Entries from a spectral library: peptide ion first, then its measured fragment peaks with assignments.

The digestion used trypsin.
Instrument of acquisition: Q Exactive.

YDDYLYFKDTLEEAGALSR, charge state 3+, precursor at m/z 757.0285
-----
• [101.0709,14%]
• [102.0556,21%] (E immonium)
• [111.9689,6%]
• [120.0811,96%] (F immonium)
• [129.0662,12%]
• [129.1026,91%]
• [130.0866,7%]
• [136.0758,90%] (Y immonium)
• [147.1129,22%]
• [157.1336,55%]
• [158.0932,6%] (y1-17)
• [173.0930,6%]
• [175.1192,6%] (y1)
• [183.1492,27%]
• [185.1289,62%]
• [199.1806,28%]
• [201.0874,9%]
• [211.1445,30%]
• [213.0858,7%]
• [216.1347,11%]
• [227.1756,19%]
• [228.1349,6%]
• [240.0973,14%] (internal EAG-18)
• [245.1260,6%] (y2-17)
• [246.1565,25%]
• [249.1586,11%]
• [251.1029,8%] (a2)
• [258.1072,10%] (internal EAG)
• [262.1487,8%] (y2)
• [279.0981,24%] (b2)
• [310.1757,45%]
• [314.1735,7%]
• [324.2272,8%]
• [334.1393,17%]
• [339.1672,6%]
• [373.1863,7%]
• [394.1242,27%] (b3)
• [395.2404,6%]
• [453.2689,7%]
• [460.2039,6%]
• [474.1955,8%]
• [503.2923,22%] (y5)
• [570.3331,6%]
• [574.3302,13%] (y6)
• [672.3223,6%]
• [685.3478,9%]
• [686.3367,6%] (y7-17)
• [703.3722,11%] (y7)
• [723.3769,10%]
• [741.3873,29%]
• [832.4102,15%] (y8)
• [846.4698,9%]
• [869.4733,7%]
• [939.9759,8%]
• [945.4855,10%] (y9)
• [1042.5198,7%]
• [1046.5201,6%]
• [1161.5618,11%] (y11)
• [1238.6511,100%]
• [1290.6595,7%]
• [1342.6552,16%]
• [1343.6396,12%]
• [1367.6794,9%]
• [2232.7661,9%]
-----
Posterior probability: 99%